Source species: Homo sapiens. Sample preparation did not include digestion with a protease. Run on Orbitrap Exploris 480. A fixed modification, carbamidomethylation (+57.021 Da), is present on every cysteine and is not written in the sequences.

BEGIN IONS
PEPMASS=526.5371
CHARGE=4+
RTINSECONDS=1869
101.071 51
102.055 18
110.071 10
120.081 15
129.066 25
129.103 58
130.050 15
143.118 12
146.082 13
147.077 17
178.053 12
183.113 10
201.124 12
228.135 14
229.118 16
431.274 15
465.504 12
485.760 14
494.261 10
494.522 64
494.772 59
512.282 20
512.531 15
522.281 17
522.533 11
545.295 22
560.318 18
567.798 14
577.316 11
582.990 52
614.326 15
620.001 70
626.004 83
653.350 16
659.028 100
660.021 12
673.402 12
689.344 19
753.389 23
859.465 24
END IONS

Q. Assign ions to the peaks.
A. 431.274 [y3+ +KQR] | 560.318 [y4+ +E] | 673.402 [y5+ +L] | 859.465 [y7+ +GE] | 494.261 [y8++ +Q] | 567.798 [y9++ +F] | 689.344 [y11++ +NE] | 753.389 [y12++ +K] | 545.295 [y13+++ +K] | 582.990 [y14+++ +L] | 626.004 [y15+++ +E] | 659.028 [y16+++ +V] | 494.522 [y16++++] | 512.282 [y17++++ +A] | 129.066 [b2+ +GA] | 228.135 [b3+ +V] | 614.326 [b11-NH3++] | 101.071 [a2+] | 522.281 [p-NH3++++] | 201.124 [internal-VE-CO] | 229.118 [internal-VE] | 102.055 [immonium E] | 120.081 [immonium F] | 494.772 [y16++++ M+1] | 512.531 [y17++++ M+1] | 522.533 [p-NH3++++ M+1]

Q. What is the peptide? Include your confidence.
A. GAVELKKNEFQGELEKQR, probability 99%